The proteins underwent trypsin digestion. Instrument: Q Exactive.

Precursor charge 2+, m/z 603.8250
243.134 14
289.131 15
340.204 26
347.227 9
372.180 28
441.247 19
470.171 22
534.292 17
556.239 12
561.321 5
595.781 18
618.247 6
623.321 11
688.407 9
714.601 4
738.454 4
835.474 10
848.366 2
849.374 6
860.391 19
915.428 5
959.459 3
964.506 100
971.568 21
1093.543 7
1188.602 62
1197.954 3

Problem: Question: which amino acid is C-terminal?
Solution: Residue: lysine (K).

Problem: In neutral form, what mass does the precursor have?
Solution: First m/z − 1.00728, then × 2: 1205.635 Da.

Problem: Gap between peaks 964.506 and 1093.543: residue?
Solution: It works out to 129.037, which fits glutamate (E) (residue mass 129.043).

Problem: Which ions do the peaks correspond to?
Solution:
* 243.134 = b(2)
* 347.227 = y(3)
* 372.180 = b(3)
* 441.247 = internal NNLV
* 688.407 = y(6)
* 835.474 = y(7)
* 964.506 = y(8)
* 1093.543 = y(9)

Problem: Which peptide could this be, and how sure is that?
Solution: LEEFNNLVTK
Estimated probability: 99%

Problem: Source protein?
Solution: Uncharacterized protein (CHLRE_16g680000v5, A8J3U9), residues 218 to 227.

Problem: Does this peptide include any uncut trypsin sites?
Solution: None.

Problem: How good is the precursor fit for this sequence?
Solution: Using the theoretical m/z of 603.8219, one obtains an error of +5.2 ppm.

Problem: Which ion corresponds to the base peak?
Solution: The peak at m/z 964.506 is the ion y(8), which here means the last 8 residues (EFNNLVTK), charge 1+.